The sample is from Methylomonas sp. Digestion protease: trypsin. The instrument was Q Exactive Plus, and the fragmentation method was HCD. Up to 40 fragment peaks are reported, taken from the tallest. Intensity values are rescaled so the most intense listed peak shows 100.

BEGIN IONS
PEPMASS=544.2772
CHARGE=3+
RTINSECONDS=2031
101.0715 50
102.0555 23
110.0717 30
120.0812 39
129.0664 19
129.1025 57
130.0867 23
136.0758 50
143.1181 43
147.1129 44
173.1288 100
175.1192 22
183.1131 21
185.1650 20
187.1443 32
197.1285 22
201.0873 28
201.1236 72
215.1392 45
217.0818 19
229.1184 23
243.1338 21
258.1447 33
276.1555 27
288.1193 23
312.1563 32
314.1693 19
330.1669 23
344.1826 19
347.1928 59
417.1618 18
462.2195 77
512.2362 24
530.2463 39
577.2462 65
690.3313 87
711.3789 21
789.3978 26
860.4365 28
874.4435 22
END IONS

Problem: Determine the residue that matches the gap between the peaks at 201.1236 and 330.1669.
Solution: The interval measures 129.0433 and matches glutamate (E), residue mass 129.0426.

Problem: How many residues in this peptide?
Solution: It contains 15 residues.

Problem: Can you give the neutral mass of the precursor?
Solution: Result 1629.810 Da; calc: (m/z − 1.00728) × 3.

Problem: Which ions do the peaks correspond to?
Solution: 147.1129: y1 +K; 276.1555: y2 +E; 347.1928: y3 +A; 462.2195: y4 +N[Deamidated]; 577.2462: y5 +D; 690.3313: y6 +I; 789.3978: y7 +V; 860.4365: y8 +A; 201.1236: b2 +LS; 330.1669: b3 +E; 530.2463: b5 +AE; 129.1025: y1-H2O; 130.0867: y1-NH3; 258.1447: y2-H2O; 183.1131: b2-H2O; 312.1563: b3-H2O; 512.2362: b5-H2O; 173.1288: a2; 201.0873: int(EA); 215.1392: int(EL-CO); 217.0818: int(SE); 229.1184: int(ID); 243.1338: int(EL); 288.1193: int(SEA); 314.1693: int(AEL); 417.1618: int(SEAE); 101.0715: imm Q; 102.0555: imm E

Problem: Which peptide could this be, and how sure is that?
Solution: LSEAELQAVIDN[Deamidated]AEK
P(correct): 99%
Not ruled out: n/a

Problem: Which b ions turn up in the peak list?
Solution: b2, b3 and b5.

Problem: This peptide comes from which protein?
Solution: DNA-binding protein H-NS (EDE11_109166, A0ABY2CLU4, Methylomonas methanica), residues 7 to 21; the same sequence is also encoded elsewhere (other genes: 4).